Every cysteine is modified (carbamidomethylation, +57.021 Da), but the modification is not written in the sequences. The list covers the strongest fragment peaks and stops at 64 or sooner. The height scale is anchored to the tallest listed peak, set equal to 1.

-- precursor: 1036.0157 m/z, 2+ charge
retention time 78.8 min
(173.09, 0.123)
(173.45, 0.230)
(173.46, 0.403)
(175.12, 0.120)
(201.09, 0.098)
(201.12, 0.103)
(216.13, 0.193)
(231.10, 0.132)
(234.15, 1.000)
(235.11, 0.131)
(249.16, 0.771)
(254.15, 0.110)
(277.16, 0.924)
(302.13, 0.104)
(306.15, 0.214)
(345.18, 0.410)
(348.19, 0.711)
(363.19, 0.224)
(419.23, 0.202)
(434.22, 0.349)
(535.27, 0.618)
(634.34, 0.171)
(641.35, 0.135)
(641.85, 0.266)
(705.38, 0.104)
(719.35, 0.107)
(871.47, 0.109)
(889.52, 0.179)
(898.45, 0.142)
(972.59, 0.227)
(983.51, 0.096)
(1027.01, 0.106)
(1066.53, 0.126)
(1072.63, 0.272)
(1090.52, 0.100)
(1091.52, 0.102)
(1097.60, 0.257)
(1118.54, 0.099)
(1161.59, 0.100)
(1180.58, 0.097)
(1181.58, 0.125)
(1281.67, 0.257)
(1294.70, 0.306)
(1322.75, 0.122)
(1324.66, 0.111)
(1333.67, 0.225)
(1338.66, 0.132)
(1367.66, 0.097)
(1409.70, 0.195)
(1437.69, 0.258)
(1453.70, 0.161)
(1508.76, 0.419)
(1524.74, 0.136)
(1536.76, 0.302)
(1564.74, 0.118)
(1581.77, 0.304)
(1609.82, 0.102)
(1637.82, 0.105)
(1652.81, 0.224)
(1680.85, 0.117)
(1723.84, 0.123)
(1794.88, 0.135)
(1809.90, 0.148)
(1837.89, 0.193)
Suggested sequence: LYAAAGAEYRNWAVTAESK
Confidence in the match: 99%
Mods: none | Calculated monoisotopic mass: 2070.0171 Da | Bond coverage: 15 of 18 | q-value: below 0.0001 | Residues whose order the peaks leave open: L1-Y2, Y9-R10, S18-K19
Annotation: 234.15 [y2 +SK], 363.19 [y3 +E], 434.22 [y4 +A], 535.27 [y5 +T], 634.34 [y6 +V], 705.38 [y7 +A], 1324.66 [y11], 1453.70 [y12 +E], 1524.74 [y13 +A], 1581.77 [y14 +G], 1652.81 [y15 +A], 1723.84 [y16 +A], 1794.88 [y17 +A], 277.16 [b2 +LY], 348.19 [b3 +A], 419.23 [b4 +A], 1066.53 [b10], 1180.58 [b11 +N], 1437.69 [b13 +WA], 719.35 [b13^2+], 1536.76 [b14 +V], 1637.82 [b15 +T], 1837.89 [b17 +AE], 216.13 [y2-H2O], 345.18 [y3-H2O], 1564.74 [y14-NH3], 249.16 [a2], 1409.70 [a13], 1508.76 [a14], 1609.82 [a15], 1809.90 [a17], 1027.01 [prec-H2O^2+], 173.09 [internal TA], 201.09 [internal AE], 201.12 [internal VT], 235.11 [internal YA], 302.13 [internal TAE], 306.15 [internal YAA], 1181.58 [b11 13C]

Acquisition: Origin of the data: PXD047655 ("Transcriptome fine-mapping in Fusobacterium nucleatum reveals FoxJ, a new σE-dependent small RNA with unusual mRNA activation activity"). Species sampled: Fusobacterium nucleatum subsp. nucleatum ATCC 23726. Conditions of this sample: strain: ATCC 23726; material: cells; genome: NZ_CP028109.1. The protease here was trypsin. Instrument: Orbitrap Fusion, HCD.